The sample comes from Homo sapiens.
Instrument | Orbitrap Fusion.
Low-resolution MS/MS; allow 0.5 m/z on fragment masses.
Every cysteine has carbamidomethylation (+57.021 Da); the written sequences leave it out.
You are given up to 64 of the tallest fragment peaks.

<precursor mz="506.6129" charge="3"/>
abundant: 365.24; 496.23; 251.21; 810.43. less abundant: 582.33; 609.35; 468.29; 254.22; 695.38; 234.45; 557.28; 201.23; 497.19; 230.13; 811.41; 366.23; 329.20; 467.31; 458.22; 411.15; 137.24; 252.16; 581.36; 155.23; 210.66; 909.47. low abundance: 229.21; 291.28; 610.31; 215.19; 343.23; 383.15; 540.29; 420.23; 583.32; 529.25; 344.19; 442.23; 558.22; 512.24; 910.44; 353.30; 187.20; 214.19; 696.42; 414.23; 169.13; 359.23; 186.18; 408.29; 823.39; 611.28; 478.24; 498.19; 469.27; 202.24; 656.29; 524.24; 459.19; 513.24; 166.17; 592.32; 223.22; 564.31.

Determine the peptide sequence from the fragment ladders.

With a charge of 3+, the precursor at m/z 506.6129 amounts to 1516.817 Da as a neutral molecule.

y ions in order from the C-terminus, measured from water plus a proton (19.018):
y(n) 155.23: +136.21 = an unassigned stretch
y(n) 254.22: +98.99 = V
y(n) 353.30: +99.08 = V
y(n) 467.31: +114.01 = N
y(n) 582.33: +115.02 = D
y(n) 695.38: +113.05 = L/I
y(n) 810.43: +115.05 = D
y(n) 909.47: +99.04 = V
From the final y ion to the full peptide (MH+): 608.35 = an unassigned stretch

For the b series, read from the N-terminus and start from a proton (1.007):
b2 251.21: +250.20 = tentatively H + L/I, or S + Y, order unknown
b3 365.24: +114.03 = N
b4 496.23: +130.99 = M
b5 609.35: +113.12 = L/I
b7 823.39: +214.04 = tentatively D + V, or L/I + T, order unknown

From these steps alone: [250.20]NMLVDLDNVV[136.21]. L is written for L/I.

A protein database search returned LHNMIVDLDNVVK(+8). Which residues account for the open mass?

250.20 = LH (calculated 250.143)
136.21 = K(+8) (calculated 136.109)
Calculated mass 1516.816 Da; observed 1516.817 Da.

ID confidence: almost certain, 99%
Fragment assignments: 155.23 is y1; 223.22 is a2; 234.45 is y4(2+); 251.21 is b2; 254.22 is y2; 353.30 is y3; 365.24 is b3; 366.23 is b3 13C; 467.31 is y4; 478.24 is b4-H2O; 496.23 is b4; 497.19 is b4 13C; 512.24 is y9(2+); 564.31 is y5-H2O; 581.36 is a5; 582.33 is y5; 592.32 is b5-NH3; 609.35 is b5; 610.31 is b5 13C; 695.38 is y6; 696.42 is y6 13C; 810.43 is y7; 811.41 is y7 13C; 823.39 is b7; 909.47 is y8; 910.44 is y8 13C